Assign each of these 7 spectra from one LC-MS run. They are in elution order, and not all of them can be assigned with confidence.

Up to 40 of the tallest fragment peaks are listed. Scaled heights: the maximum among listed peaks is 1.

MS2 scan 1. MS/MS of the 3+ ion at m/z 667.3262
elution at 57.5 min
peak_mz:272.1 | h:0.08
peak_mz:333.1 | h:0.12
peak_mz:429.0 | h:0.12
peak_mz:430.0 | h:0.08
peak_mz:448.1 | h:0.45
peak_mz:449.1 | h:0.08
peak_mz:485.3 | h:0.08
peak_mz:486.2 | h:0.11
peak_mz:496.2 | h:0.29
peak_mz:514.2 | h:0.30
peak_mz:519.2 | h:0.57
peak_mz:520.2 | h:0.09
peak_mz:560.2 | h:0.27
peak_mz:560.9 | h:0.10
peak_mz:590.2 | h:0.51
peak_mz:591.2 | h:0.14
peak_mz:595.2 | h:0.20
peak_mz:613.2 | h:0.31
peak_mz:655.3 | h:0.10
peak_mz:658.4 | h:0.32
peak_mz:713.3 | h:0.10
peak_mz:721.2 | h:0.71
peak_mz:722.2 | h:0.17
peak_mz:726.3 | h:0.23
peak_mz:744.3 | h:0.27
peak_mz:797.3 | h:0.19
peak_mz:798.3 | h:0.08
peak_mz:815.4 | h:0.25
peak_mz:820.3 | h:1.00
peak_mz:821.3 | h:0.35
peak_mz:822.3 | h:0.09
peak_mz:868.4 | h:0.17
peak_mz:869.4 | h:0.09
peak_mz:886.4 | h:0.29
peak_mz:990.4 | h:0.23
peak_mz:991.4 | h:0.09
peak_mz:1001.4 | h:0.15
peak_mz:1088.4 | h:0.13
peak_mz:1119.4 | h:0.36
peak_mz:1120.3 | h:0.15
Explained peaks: none made
Best candidate: not identified
Precursor neutral mass: 1998.957 Da

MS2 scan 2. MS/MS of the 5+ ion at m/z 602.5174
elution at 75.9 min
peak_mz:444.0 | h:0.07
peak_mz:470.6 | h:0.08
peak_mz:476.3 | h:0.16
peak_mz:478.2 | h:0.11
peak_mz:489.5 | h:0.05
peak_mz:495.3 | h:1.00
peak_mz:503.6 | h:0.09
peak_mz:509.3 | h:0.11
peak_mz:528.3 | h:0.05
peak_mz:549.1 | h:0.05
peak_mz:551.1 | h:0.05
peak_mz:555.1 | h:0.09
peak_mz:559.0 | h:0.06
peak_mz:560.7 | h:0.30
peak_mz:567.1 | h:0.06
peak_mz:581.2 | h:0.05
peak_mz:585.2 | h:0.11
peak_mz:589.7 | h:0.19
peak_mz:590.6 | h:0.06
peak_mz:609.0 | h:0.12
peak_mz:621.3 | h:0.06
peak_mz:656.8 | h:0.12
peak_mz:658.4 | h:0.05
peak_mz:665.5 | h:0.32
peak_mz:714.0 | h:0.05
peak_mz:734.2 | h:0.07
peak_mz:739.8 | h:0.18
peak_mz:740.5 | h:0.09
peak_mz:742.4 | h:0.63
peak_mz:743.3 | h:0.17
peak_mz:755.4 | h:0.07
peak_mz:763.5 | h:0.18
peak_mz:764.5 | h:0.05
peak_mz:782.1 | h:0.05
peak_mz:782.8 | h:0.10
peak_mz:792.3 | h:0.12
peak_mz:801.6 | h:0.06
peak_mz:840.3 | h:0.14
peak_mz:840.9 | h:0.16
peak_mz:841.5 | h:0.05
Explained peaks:
y15^3: 495.3
y5-NH3: 509.3
b12^2: 609.0
b6: 621.3
b13^2: 665.5
y15^2: 742.4
b15^2: 763.5
b8 or y16^2: 792.3
y17^2: 840.9
Best candidate: HIADLAGNPDLVLPVPAFNVIN(deam)GGSHAGNK
Reliability: 0.45
Lower-ranked matches: HIADLAGNPDLVLPVPAFN(deam)VINGGSHAGNK (0.15); HIADLAGNPDLVLPVPAFNVINGGSHAGN(deam)K (0.10)
Localization is not certain.
Precursor neutral mass: 3007.551 Da

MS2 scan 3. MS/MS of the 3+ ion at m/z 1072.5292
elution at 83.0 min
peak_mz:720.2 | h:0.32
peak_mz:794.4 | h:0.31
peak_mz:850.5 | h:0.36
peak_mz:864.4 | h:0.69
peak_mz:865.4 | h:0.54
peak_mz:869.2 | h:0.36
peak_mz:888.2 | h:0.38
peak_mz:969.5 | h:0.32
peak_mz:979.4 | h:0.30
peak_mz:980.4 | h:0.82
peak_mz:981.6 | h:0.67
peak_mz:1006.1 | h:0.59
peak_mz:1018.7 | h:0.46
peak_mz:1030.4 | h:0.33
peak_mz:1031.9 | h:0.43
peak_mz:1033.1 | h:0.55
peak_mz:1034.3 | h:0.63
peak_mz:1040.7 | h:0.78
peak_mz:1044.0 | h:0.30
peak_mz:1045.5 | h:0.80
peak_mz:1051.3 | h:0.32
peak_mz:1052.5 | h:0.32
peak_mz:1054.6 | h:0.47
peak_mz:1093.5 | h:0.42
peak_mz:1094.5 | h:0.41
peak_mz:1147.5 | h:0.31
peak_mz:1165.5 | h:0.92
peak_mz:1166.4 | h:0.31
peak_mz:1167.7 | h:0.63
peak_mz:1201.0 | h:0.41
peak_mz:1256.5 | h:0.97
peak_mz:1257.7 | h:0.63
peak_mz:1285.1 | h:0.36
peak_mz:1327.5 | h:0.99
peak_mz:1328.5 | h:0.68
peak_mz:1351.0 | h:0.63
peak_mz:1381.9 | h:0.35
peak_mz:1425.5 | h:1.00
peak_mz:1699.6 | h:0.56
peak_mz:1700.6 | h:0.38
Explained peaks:
y8: 864.4
b19^2: 969.5
y18^2: 980.4
y11: 1165.5
y11 iso1: 1166.4
y23^2: 1201.0
b13: 1256.5
Best candidate: EGLLSMANAGPNTN(deam)GSQFFITTVPTPHLDGK
Reliability: 0.45
Lower-ranked matches: EGLLSMANAGPNTNGSQ(deam)FFITTVPTPHLDGK (0.05)
Localization is not certain.
Precursor neutral mass: 3214.566 Da

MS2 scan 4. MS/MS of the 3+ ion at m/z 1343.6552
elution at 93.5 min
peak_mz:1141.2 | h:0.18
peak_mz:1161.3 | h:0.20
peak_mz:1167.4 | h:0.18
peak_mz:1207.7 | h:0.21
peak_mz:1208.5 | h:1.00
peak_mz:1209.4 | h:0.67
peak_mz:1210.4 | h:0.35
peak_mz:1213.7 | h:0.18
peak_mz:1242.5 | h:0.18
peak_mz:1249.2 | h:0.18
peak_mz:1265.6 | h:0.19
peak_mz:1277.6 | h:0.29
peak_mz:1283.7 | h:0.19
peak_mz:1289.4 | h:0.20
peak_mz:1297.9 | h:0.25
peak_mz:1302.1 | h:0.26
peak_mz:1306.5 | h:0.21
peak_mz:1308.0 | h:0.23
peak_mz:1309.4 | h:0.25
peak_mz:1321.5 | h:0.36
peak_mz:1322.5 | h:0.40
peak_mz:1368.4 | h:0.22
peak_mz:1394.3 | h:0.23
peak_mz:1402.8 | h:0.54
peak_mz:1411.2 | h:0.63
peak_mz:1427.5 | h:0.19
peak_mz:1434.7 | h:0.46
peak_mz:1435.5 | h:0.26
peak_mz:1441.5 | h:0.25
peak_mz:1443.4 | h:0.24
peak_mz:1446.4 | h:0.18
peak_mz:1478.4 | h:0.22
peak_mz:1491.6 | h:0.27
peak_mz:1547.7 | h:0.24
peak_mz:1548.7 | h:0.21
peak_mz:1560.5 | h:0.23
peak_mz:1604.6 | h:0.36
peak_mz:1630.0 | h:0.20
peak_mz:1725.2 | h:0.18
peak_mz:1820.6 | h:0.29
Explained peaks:
y11: 1208.5
y11 iso1: 1209.4
b24^2: 1297.9
y12: 1321.5
b26^2: 1411.2
y13 or y26^2: 1434.7
y27^2: 1491.6
y28^2: 1547.7
y29^2: 1604.6
y17: 1820.6
Best candidate: AYSGSQIDILIDQGKDDEFLSNGQLLPDNFIAACTEK
Reliability: 0.60
Precursor neutral mass: 4027.944 Da

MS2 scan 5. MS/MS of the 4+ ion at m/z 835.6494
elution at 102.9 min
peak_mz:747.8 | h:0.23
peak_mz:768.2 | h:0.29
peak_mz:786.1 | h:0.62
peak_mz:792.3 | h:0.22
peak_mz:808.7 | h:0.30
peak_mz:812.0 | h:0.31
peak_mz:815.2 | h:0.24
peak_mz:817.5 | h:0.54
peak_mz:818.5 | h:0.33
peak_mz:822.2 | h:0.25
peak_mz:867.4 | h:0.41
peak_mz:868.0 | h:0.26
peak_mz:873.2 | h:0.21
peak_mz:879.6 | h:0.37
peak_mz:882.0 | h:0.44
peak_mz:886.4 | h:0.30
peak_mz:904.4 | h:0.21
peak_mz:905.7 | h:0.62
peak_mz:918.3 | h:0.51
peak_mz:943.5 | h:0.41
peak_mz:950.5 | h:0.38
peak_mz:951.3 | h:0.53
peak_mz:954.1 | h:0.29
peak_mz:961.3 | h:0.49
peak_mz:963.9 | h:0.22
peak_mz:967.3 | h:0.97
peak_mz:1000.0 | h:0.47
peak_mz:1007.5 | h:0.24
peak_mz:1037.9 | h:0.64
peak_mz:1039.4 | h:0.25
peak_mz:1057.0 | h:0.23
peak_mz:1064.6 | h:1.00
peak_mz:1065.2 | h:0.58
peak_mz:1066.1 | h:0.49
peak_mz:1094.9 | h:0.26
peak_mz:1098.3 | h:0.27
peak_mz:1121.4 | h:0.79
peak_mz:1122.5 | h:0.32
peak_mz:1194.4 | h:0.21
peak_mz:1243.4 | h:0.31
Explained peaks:
y18^3: 747.8
y22^3: 905.7
y15^2: 950.5
b9: 951.3
y25^3: 1000.0
y17^2: 1064.6
y18^2: 1121.4
y20^2: 1243.4
Best candidate: VEIVAINDPFIDLNYM(ox)VYMFQYDSTHGK picked at isotope +1
Reliability: 0.80
Precursor neutral mass: 3338.568 Da (M+1 peak)

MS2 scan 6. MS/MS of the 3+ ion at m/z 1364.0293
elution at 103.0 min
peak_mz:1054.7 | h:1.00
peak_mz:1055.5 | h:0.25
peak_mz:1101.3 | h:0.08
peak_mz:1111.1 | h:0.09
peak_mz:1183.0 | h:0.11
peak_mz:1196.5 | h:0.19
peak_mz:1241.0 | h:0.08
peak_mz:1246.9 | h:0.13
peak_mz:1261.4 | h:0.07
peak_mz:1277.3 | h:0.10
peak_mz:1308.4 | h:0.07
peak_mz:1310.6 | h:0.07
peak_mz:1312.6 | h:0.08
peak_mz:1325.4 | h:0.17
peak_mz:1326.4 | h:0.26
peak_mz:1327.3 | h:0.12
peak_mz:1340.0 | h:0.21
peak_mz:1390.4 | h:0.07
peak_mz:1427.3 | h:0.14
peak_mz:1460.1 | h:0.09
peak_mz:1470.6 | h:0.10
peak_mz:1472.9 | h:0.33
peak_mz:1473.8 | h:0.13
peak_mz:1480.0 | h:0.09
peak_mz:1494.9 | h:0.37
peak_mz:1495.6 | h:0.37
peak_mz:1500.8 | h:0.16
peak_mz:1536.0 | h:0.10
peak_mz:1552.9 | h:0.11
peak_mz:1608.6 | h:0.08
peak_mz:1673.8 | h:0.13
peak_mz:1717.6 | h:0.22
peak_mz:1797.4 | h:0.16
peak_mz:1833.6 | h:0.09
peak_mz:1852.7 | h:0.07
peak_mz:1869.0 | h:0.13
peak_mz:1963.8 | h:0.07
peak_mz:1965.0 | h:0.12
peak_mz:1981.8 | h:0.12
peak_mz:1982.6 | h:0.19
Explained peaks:
b10: 1101.3
y20^2: 1196.5
y23^2: 1326.4
y24^2: 1390.4
y11: 1500.8
y27^2: 1552.9
y29^2: 1673.8
y30^2: 1717.6
y31^2: 1797.4
b18: 1869.0
b35-H2O^2: 1963.8
Best candidate: LQIAAC(cam)SNQDPLQGTTGLIPLLGIDVWEHAYYLQ(deam)YK
Reliability: 0.35
Lower-ranked matches: LQIAAC(cam)SNQDPLQ(deam)GTTGLIPLLGIDVWEHAYYLQYK (0.15); LQIAAC(cam)SNQDPLQGTTGLIPLLGIDVWEHAYYLQYK picked at isotope +1 (0.15); LQIAAC(cam)SN(deam)QDPLQGTTGLIPLLGIDVWEHAYYLQYK (0.05)
Precursor neutral mass: 4089.066 Da

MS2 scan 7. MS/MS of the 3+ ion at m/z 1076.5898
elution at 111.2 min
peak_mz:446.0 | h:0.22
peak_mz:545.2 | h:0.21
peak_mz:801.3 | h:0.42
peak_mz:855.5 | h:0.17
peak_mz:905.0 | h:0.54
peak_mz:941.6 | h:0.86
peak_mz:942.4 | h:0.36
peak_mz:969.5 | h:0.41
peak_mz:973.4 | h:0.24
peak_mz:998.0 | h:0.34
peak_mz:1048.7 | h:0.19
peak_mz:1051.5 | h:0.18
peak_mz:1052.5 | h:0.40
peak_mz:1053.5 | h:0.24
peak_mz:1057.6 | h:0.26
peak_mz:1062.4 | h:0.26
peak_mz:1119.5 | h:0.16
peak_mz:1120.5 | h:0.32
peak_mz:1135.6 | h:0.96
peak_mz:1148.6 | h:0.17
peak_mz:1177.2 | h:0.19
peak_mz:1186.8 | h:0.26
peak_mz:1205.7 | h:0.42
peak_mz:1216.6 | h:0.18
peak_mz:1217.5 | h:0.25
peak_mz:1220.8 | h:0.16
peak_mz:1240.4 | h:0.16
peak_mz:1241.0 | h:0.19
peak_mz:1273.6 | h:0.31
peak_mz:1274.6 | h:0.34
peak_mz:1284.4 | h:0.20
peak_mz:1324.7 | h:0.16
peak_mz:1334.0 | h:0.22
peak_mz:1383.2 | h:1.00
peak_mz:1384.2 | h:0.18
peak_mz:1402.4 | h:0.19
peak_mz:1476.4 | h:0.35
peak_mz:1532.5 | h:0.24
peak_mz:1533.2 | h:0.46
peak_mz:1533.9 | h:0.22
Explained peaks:
b17^2: 905.0
b10 or y18^2: 1052.5
y10-H2O: 1216.6
b23^2 or y10-NH3: 1217.5
b24^2: 1274.6
Best candidate: TNISLPLDTPAMLQAQINALQISNKLYQK picked at isotope +1
Reliability: 0.35
Lower-ranked matches: TN(deam)ISLPLDTPAMLQAQINALQISNKLYQK (0.05)
Deamidation and a 13C precursor both add about 1 Da.
Precursor neutral mass: 3226.748 Da (M+1 peak)

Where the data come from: The digesting enzyme was trypsin. Peptides were fragmented with CID. Expect fragment mass errors of up to 0.5 m/z.